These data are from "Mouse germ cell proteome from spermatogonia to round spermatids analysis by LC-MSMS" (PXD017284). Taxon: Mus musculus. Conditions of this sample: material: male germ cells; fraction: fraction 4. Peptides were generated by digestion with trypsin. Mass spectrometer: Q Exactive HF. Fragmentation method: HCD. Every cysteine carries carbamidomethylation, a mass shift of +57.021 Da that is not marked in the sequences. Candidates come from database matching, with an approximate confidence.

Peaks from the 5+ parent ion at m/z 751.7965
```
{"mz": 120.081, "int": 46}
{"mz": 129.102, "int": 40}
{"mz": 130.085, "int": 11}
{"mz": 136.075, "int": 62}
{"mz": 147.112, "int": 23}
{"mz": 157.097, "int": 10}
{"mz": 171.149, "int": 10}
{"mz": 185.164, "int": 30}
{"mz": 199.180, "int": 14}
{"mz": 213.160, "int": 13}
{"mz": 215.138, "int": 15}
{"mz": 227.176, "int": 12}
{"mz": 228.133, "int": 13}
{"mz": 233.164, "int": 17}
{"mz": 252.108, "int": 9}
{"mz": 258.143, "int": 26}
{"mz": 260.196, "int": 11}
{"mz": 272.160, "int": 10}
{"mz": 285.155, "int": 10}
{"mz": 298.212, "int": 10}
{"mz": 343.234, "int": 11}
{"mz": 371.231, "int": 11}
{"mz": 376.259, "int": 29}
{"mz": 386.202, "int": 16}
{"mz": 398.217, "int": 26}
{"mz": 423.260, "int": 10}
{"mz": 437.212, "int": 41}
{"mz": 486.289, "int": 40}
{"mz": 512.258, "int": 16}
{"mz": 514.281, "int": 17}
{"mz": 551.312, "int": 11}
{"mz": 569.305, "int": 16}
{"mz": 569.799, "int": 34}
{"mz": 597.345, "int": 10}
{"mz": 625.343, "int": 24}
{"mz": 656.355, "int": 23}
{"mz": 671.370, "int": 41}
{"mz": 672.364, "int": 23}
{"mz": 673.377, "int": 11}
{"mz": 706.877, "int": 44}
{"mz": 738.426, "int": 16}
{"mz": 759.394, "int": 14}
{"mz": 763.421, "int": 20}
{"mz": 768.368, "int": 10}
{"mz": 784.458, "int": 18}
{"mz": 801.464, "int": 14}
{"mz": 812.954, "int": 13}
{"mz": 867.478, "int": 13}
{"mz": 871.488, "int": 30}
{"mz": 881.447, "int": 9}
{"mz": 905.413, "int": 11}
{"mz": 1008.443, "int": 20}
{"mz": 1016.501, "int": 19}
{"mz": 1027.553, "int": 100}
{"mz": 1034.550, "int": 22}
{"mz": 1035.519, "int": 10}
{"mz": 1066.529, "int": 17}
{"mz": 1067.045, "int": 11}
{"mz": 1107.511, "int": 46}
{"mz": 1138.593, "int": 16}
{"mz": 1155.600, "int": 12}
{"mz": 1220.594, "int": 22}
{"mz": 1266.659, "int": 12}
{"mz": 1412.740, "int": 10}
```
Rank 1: FLHNLIEEEKEKDSFTAVVITGVQPEHIQYLK (prob. 99%)
Modifications: none
Formula: C172H268N42O52
Calculated monoisotopic mass: 3753.9618 Da
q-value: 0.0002
Protein: Structural maintenance of chromosomes flexible hinge domain-containing protein 1 (Smchd1, Q6P5D8)
Position in protein: 305-336
Protein's organism: Mus musculus
Peak identities:
ion	m/z
y1	147.112
y2	260.196
y3	423.260
y4	551.312
y6	801.464
y8	1027.553
y8^2+	514.281
y9	1155.600
y11^2+	656.355
y12	1412.740
y12^2+	706.877
y13^2+	763.421
y14^2+	812.954
b3	398.217
b4	512.258
b5	625.343
b6	738.426
b7	867.478
b17^2+	1016.501
y1-18	129.102
y1-17	130.085
y9-17	1138.593
y9-18^2+	569.305
y9-17^2+	569.799
a2	233.164
a5	597.345
internal-GV	157.097
internal-VI-28	185.164
internal-LI-28	199.180
internal-VI	213.160
internal-IT	215.138
internal-LI	227.176
internal-NL	228.133
internal-HN	252.108
internal-EK	258.143
internal-TAV	272.160
internal-GVQ	285.155
internal-TAVV	371.231
internal-TGVQ	386.202
internal-PEHIQY	768.368
Imm-F	120.081
Imm-Y	136.075